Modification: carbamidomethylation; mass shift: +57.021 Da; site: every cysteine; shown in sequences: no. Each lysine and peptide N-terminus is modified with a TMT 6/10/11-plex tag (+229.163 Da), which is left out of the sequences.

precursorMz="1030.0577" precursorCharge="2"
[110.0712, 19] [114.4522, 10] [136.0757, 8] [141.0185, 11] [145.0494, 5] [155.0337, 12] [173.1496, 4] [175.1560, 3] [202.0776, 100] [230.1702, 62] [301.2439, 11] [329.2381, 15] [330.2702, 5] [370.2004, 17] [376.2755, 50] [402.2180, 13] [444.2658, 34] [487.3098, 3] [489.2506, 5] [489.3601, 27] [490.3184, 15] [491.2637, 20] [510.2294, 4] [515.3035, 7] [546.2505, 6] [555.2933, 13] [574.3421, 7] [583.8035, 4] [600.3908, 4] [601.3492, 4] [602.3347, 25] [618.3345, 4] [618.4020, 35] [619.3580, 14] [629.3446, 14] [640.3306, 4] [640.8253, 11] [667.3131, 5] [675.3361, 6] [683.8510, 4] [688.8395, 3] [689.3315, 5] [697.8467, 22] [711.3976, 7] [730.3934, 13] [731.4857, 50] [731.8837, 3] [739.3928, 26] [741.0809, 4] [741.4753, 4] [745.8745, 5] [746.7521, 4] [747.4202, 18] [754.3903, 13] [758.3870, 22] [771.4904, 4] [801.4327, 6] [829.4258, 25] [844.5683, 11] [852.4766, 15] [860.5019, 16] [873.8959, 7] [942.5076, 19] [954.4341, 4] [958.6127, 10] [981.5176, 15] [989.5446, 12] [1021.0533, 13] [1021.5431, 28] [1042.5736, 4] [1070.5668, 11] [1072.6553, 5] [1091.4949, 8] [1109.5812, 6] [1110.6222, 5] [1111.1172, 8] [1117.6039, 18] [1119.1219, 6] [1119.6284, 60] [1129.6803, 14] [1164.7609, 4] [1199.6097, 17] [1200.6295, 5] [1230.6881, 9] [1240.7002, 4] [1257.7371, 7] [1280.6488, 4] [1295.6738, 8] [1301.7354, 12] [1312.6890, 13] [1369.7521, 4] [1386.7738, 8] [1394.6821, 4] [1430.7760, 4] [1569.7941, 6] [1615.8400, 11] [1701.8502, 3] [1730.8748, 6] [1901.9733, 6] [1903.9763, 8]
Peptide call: VDANEAIQEIQENK
ID confidence: confident, 99%
Error: +0.5 ppm | Bond coverage: 13 of 13 | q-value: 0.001
Identified fragments: y1 (376.28), y2 (490.32), y3 (619.36), y4 (747.42), y5 (860.50), y6 (989.54), y7 (1117.60), y8 (1230.69), y9 (1301.74), y10 (1430.78), y12 (1615.84), y13 (1730.87), b1 (329.24), b2 (444.27), b3 (515.30), b4 (629.34), b5 (758.39), b6 (829.43), b7 (942.51), b8 (1070.57), b9 (1199.61), b10 (1312.69), b12 (1569.79), y3-H2O (601.35), y3-NH3 (602.33), y4-NH3 (730.39), b10-NH3 (1295.67), a1 (301.24), a3 (487.31), a6 (801.43), a8 (1042.57), precursor-H2O^2 (1021.05), precursor-NH3^2 (1021.54), whole tag (230.17)

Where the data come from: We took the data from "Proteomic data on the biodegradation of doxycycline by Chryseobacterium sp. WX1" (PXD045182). Source species: Chryseobacterium sp. P567. The sample: strain: WX1; material: cells; time: 24 h; medium: doxycycline degradation medium. The digestion used trypsin. The fragmentation method was HCD, and the measurements were made on Orbitrap Exploris 480.